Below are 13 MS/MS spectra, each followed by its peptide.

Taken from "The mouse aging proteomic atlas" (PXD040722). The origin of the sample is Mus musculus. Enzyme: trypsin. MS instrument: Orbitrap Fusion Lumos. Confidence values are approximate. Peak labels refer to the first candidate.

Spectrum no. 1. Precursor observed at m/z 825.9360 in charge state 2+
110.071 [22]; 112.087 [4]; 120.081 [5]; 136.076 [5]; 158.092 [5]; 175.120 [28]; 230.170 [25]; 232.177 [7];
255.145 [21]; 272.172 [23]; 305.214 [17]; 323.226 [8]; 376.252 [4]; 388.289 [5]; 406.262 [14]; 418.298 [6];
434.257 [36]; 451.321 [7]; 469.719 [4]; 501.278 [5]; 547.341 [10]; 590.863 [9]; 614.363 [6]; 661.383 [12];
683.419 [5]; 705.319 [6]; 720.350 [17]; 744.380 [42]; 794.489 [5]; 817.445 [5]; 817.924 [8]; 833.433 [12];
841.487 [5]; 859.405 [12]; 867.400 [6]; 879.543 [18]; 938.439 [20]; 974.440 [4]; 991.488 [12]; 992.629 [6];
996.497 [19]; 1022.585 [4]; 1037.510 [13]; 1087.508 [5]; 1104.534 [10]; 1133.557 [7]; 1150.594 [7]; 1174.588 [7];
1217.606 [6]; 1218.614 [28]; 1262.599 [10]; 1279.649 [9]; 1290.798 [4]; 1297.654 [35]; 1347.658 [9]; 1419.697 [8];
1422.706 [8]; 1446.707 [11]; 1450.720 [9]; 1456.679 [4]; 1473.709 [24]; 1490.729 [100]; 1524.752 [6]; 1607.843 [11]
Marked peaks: 112.087 (imm. R-NH3), 158.092 (y1-NH3), 175.120 (y1), 255.145 (y2-NH3), 272.172 (y2), 305.214 (cleaved tag), 406.262 (a1), 434.257 (b1), 501.278 (y4), 547.341 (b2), 614.363 (y5), 661.383 (b3), 841.487 (y8), 867.400 (b5), 938.439 (b6), 1037.510 (b7), 1087.508 (y10-NH3), 1104.534 (y10), 1133.557 (b8-NH3), 1150.594 (b8), 1217.606 (y11)
Suggested sequence: [+304.2071]-ELNC[+45.9877]GAVIQTPR
ID confidence: fairly high

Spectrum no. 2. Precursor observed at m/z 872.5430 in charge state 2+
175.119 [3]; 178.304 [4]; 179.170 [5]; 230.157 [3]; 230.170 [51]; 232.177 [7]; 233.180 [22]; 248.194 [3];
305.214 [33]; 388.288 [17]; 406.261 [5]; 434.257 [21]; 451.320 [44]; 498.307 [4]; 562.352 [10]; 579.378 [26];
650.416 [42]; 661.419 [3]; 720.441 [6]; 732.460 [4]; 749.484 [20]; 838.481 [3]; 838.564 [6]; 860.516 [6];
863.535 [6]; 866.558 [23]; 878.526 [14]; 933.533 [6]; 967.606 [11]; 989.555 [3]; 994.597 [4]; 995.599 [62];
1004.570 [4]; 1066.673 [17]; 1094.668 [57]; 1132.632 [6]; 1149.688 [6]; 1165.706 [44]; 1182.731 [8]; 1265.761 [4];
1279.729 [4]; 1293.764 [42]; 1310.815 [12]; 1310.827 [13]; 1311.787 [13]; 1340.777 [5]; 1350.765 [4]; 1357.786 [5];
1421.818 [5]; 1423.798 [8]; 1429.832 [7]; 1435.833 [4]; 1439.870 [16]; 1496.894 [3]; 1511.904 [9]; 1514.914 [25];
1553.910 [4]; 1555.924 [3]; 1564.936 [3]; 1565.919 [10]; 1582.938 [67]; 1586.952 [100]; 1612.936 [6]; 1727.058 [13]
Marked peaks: 305.214 (cleaved tag), 406.261 (a1), 434.257 (b1), 451.320 (y1), 562.352 (y2-NH3), 579.378 (y2), 650.416 (y3), 661.419 (internal K[TMTpro]EV), 732.460 (y4-NH3), 749.484 (y4), 838.564 (a2), 860.516 (y5-H2O), 863.535 (precursor-H2O²⁺), 866.558 (b2), 878.526 (y5), 967.606 (a3), 995.599 (b3), 1066.673 (a4), 1094.668 (b4), 1165.706 (b5), 1293.764 (b6), 1310.827 (y6)
Suggested sequence: [TMTpro]-EK[TMTpro]EVAQK[TMTpro]
ID confidence: high

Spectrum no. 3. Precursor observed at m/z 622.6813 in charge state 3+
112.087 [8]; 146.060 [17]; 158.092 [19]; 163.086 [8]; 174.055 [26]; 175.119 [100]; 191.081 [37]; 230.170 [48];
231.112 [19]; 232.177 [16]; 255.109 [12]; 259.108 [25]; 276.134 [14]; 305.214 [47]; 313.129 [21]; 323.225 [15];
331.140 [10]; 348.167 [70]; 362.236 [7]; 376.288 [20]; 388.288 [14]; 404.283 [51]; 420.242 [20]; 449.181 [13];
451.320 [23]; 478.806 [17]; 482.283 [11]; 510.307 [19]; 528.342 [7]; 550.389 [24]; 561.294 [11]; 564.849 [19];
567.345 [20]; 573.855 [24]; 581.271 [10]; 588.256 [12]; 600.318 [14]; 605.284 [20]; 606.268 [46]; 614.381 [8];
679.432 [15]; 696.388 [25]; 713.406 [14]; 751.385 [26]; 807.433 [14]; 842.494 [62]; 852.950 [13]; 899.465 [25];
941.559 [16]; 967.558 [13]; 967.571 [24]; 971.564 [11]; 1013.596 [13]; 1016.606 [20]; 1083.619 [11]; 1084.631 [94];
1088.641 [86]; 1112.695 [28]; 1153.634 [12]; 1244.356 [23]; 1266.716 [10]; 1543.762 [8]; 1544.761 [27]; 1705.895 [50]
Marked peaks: 305.214 (cleaved tag), 420.242 (b1), 451.320 (y1), 600.318 (y2), 713.406 (y3), 899.465 (y5), 967.571 (b3), 1153.634 (b5), 1266.716 (b6)
Suggested sequence: [+304.2071]-DK[+304.2071]DGELC[+45.9877]K[+304.2071]
ID confidence: fairly high

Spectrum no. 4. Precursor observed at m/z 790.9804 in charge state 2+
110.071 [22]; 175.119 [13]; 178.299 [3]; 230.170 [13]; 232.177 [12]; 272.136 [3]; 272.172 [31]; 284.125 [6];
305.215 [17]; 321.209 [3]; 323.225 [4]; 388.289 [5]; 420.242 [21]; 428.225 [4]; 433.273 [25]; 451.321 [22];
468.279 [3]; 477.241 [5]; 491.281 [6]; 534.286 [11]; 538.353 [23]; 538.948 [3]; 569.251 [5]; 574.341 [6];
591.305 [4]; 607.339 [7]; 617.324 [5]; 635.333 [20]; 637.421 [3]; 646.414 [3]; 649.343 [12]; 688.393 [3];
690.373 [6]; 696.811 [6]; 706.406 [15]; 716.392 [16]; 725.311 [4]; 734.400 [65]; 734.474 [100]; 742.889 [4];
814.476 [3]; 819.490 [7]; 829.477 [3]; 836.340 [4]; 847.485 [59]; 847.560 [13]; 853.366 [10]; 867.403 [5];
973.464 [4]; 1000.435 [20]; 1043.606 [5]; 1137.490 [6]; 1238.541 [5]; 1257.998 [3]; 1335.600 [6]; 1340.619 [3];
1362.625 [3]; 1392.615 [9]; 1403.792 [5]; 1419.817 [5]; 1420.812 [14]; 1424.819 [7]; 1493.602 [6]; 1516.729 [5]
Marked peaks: 305.215 (cleaved tag), 420.242 (b1), 451.321 (y1), 534.286 (b2), 538.353 (y2), 607.339 (a3), 617.324 (b3-H2O), 635.333 (b3), 637.421 (y3), 706.406 (a4), 716.392 (b4-H2O), 734.400 (b4), 734.474 (y4), 819.490 (a5), 829.477 (b5-H2O), 847.485 (b5), 847.560 (y5), 1043.606 (b7)
Suggested sequence: [TMTpro]-DNTVIPVSK[TMTpro]
ID confidence: high

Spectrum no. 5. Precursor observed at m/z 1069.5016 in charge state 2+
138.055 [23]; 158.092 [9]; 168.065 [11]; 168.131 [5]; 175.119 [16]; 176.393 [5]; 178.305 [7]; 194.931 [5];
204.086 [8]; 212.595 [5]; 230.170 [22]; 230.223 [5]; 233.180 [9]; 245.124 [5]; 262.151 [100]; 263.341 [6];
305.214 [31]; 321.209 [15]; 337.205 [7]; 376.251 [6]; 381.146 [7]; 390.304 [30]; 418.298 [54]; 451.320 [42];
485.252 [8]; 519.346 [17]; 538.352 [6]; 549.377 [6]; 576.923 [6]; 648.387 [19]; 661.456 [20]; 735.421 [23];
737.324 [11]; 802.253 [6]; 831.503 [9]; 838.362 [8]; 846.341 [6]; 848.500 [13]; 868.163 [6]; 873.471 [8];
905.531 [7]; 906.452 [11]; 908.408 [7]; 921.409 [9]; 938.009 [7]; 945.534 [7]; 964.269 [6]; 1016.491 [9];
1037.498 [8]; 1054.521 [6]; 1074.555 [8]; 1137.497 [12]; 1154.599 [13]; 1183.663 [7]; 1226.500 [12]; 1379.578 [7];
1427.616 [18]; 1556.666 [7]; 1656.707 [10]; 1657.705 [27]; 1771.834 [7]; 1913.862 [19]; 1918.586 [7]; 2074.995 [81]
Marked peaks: 158.092 (y1-NH3), 175.119 (y1), 245.124 (y2-NH3), 262.151 (y2), 305.214 (cleaved tag), 390.304 (a1), 418.298 (b1), 519.346 (b2), 648.387 (b3), 735.421 (b4), 737.324 (y7), 848.500 (b5), 905.531 (b6), 921.409 (y9-CH4SO), 1037.498 (precursor-CH4SO²⁺), 1054.521 (b7), 1226.500 (y12-CH4SO), 1656.707 (y16-CH4SO)
Suggested sequence: [+304.2071]-ITESIGC[+45.9877]VM[+15.9949]TGMTADSR
ID confidence: fairly high

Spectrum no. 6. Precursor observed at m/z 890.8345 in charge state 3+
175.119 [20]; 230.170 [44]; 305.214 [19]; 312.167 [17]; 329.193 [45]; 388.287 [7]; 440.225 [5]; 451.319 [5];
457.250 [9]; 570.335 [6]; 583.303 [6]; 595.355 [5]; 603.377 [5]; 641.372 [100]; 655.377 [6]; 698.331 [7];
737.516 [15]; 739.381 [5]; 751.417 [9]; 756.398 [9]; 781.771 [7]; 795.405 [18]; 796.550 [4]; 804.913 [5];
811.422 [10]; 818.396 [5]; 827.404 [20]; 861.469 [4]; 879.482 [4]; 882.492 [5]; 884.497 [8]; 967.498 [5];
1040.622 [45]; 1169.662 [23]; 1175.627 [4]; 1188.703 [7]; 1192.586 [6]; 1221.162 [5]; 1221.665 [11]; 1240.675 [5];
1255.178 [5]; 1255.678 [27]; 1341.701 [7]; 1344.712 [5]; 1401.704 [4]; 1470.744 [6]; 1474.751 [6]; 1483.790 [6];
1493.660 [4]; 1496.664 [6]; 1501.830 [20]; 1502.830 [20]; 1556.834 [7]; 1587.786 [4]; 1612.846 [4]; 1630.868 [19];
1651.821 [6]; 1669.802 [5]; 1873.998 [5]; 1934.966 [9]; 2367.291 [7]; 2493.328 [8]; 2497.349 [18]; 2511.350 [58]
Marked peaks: 175.119 (y1), 305.214 (cleaved tag), 312.167 (y3-NH3), 329.193 (y3), 440.225 (y4-NH3), 457.250 (y4), 570.335 (y5), 641.372 (y6), 737.516 (b1), 751.417 (y11²⁺), 756.398 (y7), 796.550 (a2), 967.498 (y15²⁺), 1040.622 (b4), 1169.662 (b5), 1188.703 (y8), 1501.830 (y11), 1502.830 (y11 iso1), 1612.846 (y12-H2O), 1630.868 (y12)
Suggested sequence: [TMTpro]-K[TMTpro]STDEPSEK[TMTpro]DALQPGR
ID confidence: high

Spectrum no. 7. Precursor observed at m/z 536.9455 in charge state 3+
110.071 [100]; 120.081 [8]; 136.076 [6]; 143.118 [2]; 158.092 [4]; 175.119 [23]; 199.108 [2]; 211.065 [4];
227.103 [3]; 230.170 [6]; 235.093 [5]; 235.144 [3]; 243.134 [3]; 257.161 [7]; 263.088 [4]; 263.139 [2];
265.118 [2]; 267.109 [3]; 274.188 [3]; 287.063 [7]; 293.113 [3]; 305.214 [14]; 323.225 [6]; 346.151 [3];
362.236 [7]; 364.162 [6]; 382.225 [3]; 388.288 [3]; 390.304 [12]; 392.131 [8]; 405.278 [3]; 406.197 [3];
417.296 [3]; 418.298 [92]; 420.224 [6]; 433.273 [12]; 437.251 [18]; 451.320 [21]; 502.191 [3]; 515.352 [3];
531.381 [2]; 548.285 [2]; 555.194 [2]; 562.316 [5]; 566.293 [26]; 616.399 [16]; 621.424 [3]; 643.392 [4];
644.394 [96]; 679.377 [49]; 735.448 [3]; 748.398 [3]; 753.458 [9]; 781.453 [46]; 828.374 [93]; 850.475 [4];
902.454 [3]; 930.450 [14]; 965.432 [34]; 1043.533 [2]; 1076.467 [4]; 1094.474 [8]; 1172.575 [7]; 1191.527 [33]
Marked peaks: 110.071 (imm. H), 136.076 (imm. Y), 158.092 (y1-NH3), 175.119 (y1), 199.108 (internal PE-CO), 227.103 (internal PE), 235.093 (internal C[+45.9877]I-CO), 235.144 (internal YV-CO), 243.134 (internal IE), 257.161 (y2-NH3), 263.088 (internal C[+45.9877]I), 263.139 (internal YV), 265.118 (internal EY-CO), 267.109 (internal EH), 274.188 (y2), 287.063 (internal HC[+45.9877]), 293.113 (internal EY), 305.214 (cleaved tag), 346.151 (internal PEH-H2O), 364.162 (internal PEH), 382.225 (b4-H2O²⁺), 390.304 (a1), 392.131 (internal C[+45.9877]IE), 406.197 (internal IEY), 418.298 (b1), 420.224 (y3-NH3), 437.251 (y3), 515.352 (b2), 548.285 (y4-H2O), 555.194 (internal C[+45.9877]IEY), 566.293 (y4), 616.399 (a3), 644.394 (b3), 679.377 (y5), 753.458 (a4), 781.453 (b4), 828.374 (y6), 902.454 (a5), 930.450 (b5), 965.432 (y7), 1043.533 (b6), 1076.467 (y8-H2O), 1094.474 (y8), 1172.575 (b7), 1191.527 (y9)
Suggested sequence: [+304.2071]-LPEHC[+45.9877]IEYVR
ID confidence: fairly high

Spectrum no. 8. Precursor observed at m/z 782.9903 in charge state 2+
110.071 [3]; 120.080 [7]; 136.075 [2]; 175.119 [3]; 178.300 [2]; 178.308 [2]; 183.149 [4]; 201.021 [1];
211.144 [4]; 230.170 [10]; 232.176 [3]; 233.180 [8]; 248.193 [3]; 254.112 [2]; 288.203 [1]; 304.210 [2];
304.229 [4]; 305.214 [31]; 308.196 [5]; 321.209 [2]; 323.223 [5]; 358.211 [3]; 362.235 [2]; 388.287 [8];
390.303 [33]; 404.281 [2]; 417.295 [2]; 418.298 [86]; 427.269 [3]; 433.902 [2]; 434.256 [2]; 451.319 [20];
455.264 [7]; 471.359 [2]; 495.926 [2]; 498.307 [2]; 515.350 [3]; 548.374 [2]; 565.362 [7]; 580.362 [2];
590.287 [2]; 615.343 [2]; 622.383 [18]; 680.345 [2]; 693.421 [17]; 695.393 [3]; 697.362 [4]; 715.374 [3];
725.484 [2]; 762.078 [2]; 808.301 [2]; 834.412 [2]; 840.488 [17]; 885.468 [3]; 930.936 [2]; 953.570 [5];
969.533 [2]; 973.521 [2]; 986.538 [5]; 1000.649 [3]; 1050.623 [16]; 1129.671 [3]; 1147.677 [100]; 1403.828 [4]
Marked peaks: 120.080 (imm. F), 183.149 (internal PI-CO), 211.144 (internal PI), 305.214 (cleaved tag), 308.196 (internal PPI), 358.211 (internal PIF), 390.303 (a1), 418.298 (b1), 451.319 (y1), 455.264 (internal PPIF), 515.350 (b2), 565.362 (y2), 622.383 (y3), 693.421 (y4), 725.484 (b4), 840.488 (y5), 953.570 (y6), 1050.623 (y7), 1147.677 (y8)
Suggested sequence: [TMTpro]-LPPIFAGNK[TMTpro]
ID confidence: high

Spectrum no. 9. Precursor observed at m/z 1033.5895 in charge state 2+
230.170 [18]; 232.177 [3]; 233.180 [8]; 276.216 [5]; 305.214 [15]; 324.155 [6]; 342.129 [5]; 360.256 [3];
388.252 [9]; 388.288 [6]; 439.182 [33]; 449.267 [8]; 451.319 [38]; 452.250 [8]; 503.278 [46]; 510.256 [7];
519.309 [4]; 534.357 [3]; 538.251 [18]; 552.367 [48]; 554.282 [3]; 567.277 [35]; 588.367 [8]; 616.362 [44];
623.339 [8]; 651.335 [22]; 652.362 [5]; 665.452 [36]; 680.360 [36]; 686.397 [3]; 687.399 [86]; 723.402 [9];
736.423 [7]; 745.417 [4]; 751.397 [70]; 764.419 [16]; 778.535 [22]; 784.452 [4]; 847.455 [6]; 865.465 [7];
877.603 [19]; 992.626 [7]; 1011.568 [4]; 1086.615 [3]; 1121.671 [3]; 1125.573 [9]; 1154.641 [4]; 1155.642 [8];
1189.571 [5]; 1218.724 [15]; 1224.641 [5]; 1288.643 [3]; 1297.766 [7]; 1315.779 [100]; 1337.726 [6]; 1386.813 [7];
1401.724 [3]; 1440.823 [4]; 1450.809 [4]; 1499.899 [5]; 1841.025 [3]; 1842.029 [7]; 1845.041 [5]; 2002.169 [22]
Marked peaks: 305.214 (cleaved tag), 324.155 (internal PPE), 342.129 (internal PED), 439.182 (internal PPED), 451.319 (y1), 452.250 (b1), 503.278 (b2-CH4SO), 534.357 (y2-H2O), 538.251 (internal PPEDV), 552.367 (y2), 554.282 (internal PEDVL), 567.277 (b2), 616.362 (b3-CH4SO), 651.335 (internal PPEDVL), 652.362 (a3), 665.452 (y3), 680.360 (b3), 687.399 (b4-CH4SO), 723.402 (a4), 751.397 (b4), 778.535 (y4), 784.452 (b5-CH4SO), 877.603 (y5), 992.626 (y6), 1121.671 (y7), 1125.573 (b8-CH4SO), 1189.571 (b8), 1218.724 (y8), 1224.641 (b9-CH4SO), 1288.643 (b9), 1297.766 (y9-H2O), 1315.779 (y9), 1337.726 (b10-CH4SO), 1386.813 (y10), 1401.724 (b10), 1450.809 (b11-CH4SO), 1499.899 (y11)
Suggested sequence: [TMTpro]-M[Oxidation]DLAPPEDVLLTK[TMTpro]
ID confidence: high

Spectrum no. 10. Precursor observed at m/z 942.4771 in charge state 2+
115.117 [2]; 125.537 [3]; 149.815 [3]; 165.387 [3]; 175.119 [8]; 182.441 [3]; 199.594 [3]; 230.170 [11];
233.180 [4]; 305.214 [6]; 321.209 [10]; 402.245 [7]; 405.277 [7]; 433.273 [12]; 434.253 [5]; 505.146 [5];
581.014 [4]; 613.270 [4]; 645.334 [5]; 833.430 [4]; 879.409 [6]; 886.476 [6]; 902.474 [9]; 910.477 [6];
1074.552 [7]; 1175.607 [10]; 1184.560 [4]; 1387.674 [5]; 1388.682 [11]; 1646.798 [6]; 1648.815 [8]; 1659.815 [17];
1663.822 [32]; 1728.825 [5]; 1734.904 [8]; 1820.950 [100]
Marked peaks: 175.119 (y1), 305.214 (cleaved tag), 402.245 (y3), 405.277 (a1), 433.273 (b1), 645.334 (y5), 833.430 (b5-CH4SO), 886.476 (y7), 910.477 (precursor-CH4SO²⁺), 1074.552 (y9), 1175.607 (y10), 1387.674 (y12-CH4SO)
Suggested sequence: [TMTpro]-QM[Oxidation]ETSTLQNEVQR
ID confidence: high

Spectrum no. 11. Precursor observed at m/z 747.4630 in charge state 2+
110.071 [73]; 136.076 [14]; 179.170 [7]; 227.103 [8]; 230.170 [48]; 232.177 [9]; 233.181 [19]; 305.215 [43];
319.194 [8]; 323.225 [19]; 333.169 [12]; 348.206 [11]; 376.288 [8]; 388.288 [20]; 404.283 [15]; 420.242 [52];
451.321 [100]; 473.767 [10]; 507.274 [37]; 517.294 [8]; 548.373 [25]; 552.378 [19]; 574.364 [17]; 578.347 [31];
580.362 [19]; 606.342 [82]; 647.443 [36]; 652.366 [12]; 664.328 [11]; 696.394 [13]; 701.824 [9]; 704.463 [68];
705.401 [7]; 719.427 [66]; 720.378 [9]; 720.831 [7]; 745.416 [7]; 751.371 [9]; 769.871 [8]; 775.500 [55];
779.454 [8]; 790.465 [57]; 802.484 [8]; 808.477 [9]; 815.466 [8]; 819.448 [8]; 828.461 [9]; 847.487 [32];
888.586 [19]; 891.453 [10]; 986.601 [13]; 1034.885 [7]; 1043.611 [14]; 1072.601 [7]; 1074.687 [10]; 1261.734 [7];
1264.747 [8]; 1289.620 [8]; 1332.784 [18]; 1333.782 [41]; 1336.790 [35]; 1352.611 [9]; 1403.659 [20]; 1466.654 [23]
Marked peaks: 305.215 (cleaved tag), 420.242 (b1), 451.321 (y1), 507.274 (b2), 578.347 (a3), 606.342 (b3), 647.443 (y3), 704.463 (y4), 719.427 (b4), 775.500 (y5), 790.465 (b5), 847.487 (b6), 888.586 (y6), 1043.611 (b8), 1074.687 (y8)
Suggested sequence: [TMTpro]-DSVIAGPVK[TMTpro]
ID confidence: high

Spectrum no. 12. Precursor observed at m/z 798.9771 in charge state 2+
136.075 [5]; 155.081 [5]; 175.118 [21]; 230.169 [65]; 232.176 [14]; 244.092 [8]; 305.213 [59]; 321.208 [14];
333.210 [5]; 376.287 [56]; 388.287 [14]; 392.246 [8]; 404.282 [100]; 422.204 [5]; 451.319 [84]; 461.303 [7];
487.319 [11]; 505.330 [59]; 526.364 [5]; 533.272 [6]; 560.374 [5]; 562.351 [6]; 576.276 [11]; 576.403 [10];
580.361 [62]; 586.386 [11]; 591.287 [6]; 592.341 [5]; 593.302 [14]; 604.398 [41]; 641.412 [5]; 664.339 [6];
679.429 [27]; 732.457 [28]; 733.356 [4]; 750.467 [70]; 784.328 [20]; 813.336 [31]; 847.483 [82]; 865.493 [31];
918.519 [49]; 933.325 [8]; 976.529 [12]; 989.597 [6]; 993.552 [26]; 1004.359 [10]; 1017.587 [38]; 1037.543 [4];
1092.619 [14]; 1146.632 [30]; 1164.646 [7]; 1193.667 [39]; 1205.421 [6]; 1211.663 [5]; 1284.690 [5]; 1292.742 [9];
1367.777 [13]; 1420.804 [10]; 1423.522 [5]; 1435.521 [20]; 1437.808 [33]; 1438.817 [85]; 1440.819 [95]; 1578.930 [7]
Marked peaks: 305.213 (cleaved tag), 376.287 (a1), 404.282 (b1), 451.319 (y1), 487.319 (b2-H2O), 505.330 (b2), 562.351 (y2-H2O), 580.361 (y2), 679.429 (y3), 732.457 (b4), 750.467 (y4), 847.483 (b5), 865.493 (y5), 918.519 (b6), 989.597 (a7), 1017.587 (b7), 1092.619 (y7), 1146.632 (b8), 1193.667 (y8)
Suggested sequence: [TMTpro]-VTLNDAVEK[TMTpro]
ID confidence: high

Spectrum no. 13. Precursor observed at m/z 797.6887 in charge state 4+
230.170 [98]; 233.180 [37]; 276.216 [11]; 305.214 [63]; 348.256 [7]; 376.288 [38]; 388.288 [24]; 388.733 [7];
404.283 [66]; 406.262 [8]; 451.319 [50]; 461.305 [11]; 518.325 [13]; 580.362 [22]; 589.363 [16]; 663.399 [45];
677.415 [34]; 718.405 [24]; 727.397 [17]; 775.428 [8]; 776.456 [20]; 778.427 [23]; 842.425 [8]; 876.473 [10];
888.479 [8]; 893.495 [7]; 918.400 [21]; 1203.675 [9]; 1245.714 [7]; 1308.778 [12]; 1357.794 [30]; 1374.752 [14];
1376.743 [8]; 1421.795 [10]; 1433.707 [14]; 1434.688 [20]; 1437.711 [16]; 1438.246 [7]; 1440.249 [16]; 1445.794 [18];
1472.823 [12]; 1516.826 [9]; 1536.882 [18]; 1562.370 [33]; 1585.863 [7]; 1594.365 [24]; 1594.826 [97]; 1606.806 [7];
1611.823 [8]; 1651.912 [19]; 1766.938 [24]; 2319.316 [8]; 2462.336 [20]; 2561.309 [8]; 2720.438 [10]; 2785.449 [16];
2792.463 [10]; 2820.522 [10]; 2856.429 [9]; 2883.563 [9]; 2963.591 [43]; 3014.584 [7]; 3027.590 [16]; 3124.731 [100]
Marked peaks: 305.214 (cleaved tag), 376.288 (a1), 404.283 (b1), 451.319 (y1), 461.305 (b2), 518.325 (b3), 580.362 (y2), 589.363 (b4), 663.399 (y3-CH4SO), 718.405 (b5), 727.397 (y3), 775.428 (b6), 778.427 (y4-CH4SO), 842.425 (y4), 876.473 (b7), 1308.778 (b8), 1357.794 (y6-CH4SO), 1421.795 (y6), 1472.823 (y7-CH4SO), 1536.882 (b10), 1594.365 (precursor²⁺), 1651.912 (b11), 1766.938 (b12), 2720.438 (y17-CH4SO)
Suggested sequence: [TMTpro]-VGGAEGTK[TMTpro]LDDDFK[TMTpro]DM[Oxidation]EK[TMTpro]
ID confidence: high